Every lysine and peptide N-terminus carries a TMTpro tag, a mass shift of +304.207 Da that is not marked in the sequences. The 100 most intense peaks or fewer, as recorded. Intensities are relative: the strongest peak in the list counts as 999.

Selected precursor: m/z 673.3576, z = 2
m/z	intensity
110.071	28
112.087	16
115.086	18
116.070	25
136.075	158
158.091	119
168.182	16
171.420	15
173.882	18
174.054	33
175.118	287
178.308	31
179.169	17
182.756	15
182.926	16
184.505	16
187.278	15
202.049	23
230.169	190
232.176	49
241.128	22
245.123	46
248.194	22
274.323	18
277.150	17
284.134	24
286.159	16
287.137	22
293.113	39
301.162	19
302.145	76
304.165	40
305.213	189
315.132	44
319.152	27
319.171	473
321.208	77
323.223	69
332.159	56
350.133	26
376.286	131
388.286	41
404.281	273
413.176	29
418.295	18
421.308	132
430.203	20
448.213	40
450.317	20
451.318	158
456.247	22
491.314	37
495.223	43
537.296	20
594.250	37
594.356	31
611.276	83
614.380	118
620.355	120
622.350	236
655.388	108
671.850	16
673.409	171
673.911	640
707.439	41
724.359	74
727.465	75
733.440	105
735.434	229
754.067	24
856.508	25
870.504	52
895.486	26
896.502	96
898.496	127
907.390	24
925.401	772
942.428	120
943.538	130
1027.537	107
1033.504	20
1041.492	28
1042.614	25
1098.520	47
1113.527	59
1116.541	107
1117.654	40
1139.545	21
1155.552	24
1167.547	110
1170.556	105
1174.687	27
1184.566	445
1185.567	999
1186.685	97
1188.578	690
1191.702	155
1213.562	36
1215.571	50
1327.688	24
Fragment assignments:
  112.087 imm R-17
  136.075 imm Y
  158.091 y1-17
  175.118 y1
  245.123 y2-17
  301.162 y3-18
  302.145 y3-17
  305.213 tag ion
  319.171 y3
  350.133 int. YEG
  376.286 a1
  404.281 b1
  430.203 y4-18
  448.213 y4
  495.223 int. W[+31.9898]LY
  594.250 y5-17
  594.356 a2
  611.276 y5
  622.350 b2
  707.439 a3
  724.359 y6
  735.434 b3
  870.504 a4
  898.496 b4
  925.401 y7-17
  942.428 y7
  1027.537 b5
Putative peptide: VW[+31.9898]LYEGSR
Probability correct: 90%
Modified residues: dioxidation on W2
Formula: C55[13C]7H93N13[15N]2O18
Theoretical neutral mass: 1344.6999 Da
Error: +0.6 ppm
Cleavages seen: 6 of 7
Measured neutral mass: 1344.701 Da
Order not fixed by the main ion series: G6-S7

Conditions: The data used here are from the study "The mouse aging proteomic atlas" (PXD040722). Organism: Mus musculus. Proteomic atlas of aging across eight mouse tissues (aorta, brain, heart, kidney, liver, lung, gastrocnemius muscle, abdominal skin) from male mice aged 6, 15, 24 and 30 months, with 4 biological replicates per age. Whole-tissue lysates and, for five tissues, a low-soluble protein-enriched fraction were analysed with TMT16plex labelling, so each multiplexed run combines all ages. Digested with trypsin. Mass spectrometer: Orbitrap Fusion Lumos.